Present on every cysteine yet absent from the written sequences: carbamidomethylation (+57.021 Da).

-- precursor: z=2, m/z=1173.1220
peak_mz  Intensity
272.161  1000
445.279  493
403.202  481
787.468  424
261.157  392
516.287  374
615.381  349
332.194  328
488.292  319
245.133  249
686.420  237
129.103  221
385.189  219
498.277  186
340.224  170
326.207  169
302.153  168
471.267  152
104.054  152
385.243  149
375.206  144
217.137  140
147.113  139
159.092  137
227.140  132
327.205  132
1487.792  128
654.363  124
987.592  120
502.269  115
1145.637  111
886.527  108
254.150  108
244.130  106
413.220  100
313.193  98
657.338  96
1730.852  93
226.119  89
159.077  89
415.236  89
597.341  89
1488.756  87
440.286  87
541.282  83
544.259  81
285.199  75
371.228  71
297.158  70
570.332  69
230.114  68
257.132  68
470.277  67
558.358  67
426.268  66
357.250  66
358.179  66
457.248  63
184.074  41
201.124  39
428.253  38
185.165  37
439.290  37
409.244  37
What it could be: {"TGLMLVGWGGNNGTTVTAGILANK": "confident, 99%"}
Modifications: none
Calculated monoisotopic mass: 2344.2209 Da
Error: +3.6 ppm
Intensity explained: 75%
Source protein: inositol-3-phosphate synthase (inl, Q1K6Y9)
Species: Neurospora crassa
Residues whose order the peaks leave open: T1-G2, V6-W8, G9-N12, G13-T14
Ions assigned:
147.11,y1
261.16,y2
332.19,y3
445.28,y4
558.36,y5
615.38,y6
686.42,y7
787.47,y8
886.53,y9
987.59,y10
1145.64,y12
1487.79,y16
159.08,b2
272.16,b3
403.20,b4
516.29,b5
1730.85,b18
129.10,y1-18
244.13,y2-17
428.25,y4-17
254.15,b3-18
385.19,b4-18
498.28,b5-18
597.34,b6-18
654.36,b7-18
375.21,a4
488.29,a5
201.12,TV internal
217.14,LM-28 internal
230.11,TAG internal
245.13,LM internal
302.15,GLM internal
415.24,GLML internal
104.05,imm(M)
159.09,imm(W)

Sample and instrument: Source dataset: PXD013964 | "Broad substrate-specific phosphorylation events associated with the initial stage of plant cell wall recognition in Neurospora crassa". The sample is from Neurospora crassa. Sample conditions: strain: FGSC 2489; genotype: wild type; medium: Vogel's salts, pre-grown on 2% sucrose; treatment: cellobiose; dose: 0.5%; time: 2 minute. The proteins had been digested by trypsin. The experiment used Q Exactive as its mass spectrometer.